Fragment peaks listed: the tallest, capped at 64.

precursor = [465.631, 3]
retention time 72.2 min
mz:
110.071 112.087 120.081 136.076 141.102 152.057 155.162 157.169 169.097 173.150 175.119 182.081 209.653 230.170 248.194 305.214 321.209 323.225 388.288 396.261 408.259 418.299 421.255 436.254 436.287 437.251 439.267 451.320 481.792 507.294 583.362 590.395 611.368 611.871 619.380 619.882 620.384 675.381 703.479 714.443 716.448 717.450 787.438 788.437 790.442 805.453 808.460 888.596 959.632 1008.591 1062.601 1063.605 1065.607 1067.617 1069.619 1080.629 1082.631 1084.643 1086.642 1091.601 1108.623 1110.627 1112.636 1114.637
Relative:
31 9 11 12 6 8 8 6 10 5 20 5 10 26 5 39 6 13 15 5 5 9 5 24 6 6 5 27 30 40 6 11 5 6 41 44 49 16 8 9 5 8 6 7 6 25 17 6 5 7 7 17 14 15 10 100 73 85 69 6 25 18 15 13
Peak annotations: 451.320 -> y1 +K(+304.21), 888.596 -> y5, 959.632 -> y6 +A, 436.254 -> b1 +(+304.21)-M, 507.294 -> b2 +A, 675.381 -> b4 +PA, 590.395 -> y2-17, 703.479 -> y3-17, 436.287 -> y5-17^2+, 408.259 -> a1, 112.087 -> imm. R-17, 305.214 -> intact tag
Plausible peptides:
1. (+304.21)-MAPALRK(+304.21) - probable, 90%
Formula: C50[13C]14H113N13[15N]4O14S
Monoisotopic mass: 1393.8725 Da
Matched intensity: 17%
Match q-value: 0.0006

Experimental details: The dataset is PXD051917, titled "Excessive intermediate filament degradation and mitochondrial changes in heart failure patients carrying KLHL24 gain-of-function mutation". Source organism: Homo sapiens. The proteins were cleaved with trypsin. Instrument: Orbitrap Exploris 480 (fragmentation by HCD).